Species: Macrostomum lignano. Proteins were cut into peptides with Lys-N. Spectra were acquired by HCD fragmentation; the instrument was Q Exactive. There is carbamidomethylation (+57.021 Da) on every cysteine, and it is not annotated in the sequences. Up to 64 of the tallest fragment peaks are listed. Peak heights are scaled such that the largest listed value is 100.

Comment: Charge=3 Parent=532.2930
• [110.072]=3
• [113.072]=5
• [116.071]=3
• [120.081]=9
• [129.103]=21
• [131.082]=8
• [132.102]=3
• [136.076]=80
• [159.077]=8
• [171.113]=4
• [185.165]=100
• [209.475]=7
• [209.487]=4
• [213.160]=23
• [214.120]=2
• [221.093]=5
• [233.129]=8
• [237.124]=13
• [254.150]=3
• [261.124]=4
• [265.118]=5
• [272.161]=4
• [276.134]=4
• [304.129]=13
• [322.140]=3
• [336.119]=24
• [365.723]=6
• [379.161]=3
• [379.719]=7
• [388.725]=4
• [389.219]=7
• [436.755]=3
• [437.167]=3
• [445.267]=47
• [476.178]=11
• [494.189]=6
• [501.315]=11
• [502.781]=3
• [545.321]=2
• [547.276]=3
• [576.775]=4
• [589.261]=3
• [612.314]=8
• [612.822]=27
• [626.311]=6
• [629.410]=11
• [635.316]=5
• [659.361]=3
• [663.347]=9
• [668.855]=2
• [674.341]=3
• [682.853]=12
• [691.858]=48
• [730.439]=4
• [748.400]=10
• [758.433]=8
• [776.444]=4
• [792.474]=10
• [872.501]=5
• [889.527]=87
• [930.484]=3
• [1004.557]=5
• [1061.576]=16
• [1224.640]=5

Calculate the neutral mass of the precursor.
First m/z − 1.00728, then × 3: 1593.857 Da.

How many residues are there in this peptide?
Its length is 14 residues.

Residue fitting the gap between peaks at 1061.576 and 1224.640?
Gap 163.064: tyrosine (Y), residue mass 163.063.

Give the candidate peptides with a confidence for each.
VLGTYGDPYKRNVL (99%)

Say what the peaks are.
131.082 (GT-CO internal), 132.102 (y1), 136.076 (Imm-Y), 159.077 (GT internal), 171.113 (LG internal), 185.165 (a2), 213.160 (b2), 214.120 (NV internal), 221.093 (YG internal), 233.129 (PY-CO internal), 237.124 (TY-CO internal), 254.150 (LGT-H2O internal), 261.124 (PY internal), 265.118 (TY internal), 272.161 (LGT internal), 304.129 (GTY-H2O internal), 322.140 (GTY internal), 336.119 (YGD internal), 379.161 (GTYG internal), 389.219 (PYK internal), 436.755 (y7-NH3^2), 437.167 (TYGD internal), 445.267 (y7^2), 501.315 (y4), 502.781 (y8^2), 545.321 (PYKR internal), 612.822 (y10^2), 629.410 (y5), 659.361 (PYKRN internal), 663.347 (y11^2), 674.341 (b12-NH3^2), 682.853 (b12^2), 691.858 (y12^2), 748.400 (y13^2), 758.433 (PYKRNV internal), 792.474 (y6), 872.501 (y7-NH3), 889.527 (y7), 1004.557 (y8), 1061.576 (y9), 1224.640 (y10)

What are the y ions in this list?
y1, y4, y5, y6, y7, y8, y9, y10, y11, y12 and y13.

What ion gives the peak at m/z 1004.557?
The signal at m/z 1004.557 is annotated y8: the last 8 residues (DPYKRNVL), charge 1+.